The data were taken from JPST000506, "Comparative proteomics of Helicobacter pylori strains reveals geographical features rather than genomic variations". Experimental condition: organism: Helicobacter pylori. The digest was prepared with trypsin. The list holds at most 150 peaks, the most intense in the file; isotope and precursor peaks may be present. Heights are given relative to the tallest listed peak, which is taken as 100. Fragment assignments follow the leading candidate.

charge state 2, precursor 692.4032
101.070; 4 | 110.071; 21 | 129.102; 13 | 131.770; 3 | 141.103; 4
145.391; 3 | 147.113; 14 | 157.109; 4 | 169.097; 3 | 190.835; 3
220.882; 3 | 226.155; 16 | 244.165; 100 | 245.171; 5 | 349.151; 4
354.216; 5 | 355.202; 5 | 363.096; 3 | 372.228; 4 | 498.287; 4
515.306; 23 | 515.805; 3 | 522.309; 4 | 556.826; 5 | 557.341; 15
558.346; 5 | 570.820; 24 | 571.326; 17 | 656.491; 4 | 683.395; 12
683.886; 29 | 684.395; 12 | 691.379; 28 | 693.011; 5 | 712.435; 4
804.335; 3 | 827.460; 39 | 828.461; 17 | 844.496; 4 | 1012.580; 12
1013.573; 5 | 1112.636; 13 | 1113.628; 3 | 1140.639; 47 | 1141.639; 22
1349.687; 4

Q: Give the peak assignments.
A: 147.113 (y1+ +K), 244.165 (y2+ +P), 372.228 (y3+ +Q), 557.341 (y4+ +K(cam)), 712.435 (b6+), 827.460 (b7+ +D), 1012.580 (b8+ +K(cam)), 1140.639 (b9+ +Q), 570.820 (b9++), 129.102 (y1-H2O+), 226.155 (y2-H2O+), 354.216 (y3-H2O+), 1112.636 (a9+), 683.395 (parent-H2O++), 683.886 (parent-NH3++), 101.070 (immonium Q), 245.171 (y2+ isotope), 558.346 (y4+ isotope), 571.326 (b9++ isotope), 828.461 (b7+ isotope), 1141.639 (b9+ isotope)

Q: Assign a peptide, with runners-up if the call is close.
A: RIISEIDK(cam)QPK (very likely)